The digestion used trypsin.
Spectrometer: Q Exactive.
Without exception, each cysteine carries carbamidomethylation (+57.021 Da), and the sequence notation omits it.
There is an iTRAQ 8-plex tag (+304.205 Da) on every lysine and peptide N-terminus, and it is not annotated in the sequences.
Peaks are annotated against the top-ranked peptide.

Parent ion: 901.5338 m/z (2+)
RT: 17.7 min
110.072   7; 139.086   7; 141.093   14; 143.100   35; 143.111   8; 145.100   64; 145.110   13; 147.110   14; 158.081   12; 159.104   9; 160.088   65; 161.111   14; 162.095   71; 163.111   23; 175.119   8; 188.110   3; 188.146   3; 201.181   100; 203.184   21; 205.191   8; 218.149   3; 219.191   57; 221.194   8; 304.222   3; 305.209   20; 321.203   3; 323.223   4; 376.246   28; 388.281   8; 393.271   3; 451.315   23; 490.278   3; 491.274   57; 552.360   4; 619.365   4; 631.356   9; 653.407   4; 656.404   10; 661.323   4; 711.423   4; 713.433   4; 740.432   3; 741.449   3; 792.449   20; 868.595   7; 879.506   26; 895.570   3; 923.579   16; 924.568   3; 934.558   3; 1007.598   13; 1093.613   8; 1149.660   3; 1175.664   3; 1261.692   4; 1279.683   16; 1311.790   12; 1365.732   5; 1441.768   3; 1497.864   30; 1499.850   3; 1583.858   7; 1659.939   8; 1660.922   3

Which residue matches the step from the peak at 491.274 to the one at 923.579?
Gap: 432.305 | Match: lysine (K) with an iTRAQ 8-plex tag | Residue mass: 432.300

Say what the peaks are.
451.315 = y1 +K, 552.360 = y2 +T, 653.407 = y3 +T, 879.506 = y5 +PE, 1311.790 = y6 +K, 656.404 = y6^2+, 376.246 = b1 +A, 491.274 = b2 +D, 923.579 = b3 +K, 1149.660 = b5 +PE, 895.570 = a3, 305.209 = whole tag

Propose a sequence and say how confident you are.
ADKPETTK
Confidence: 99%
Alternatives: none found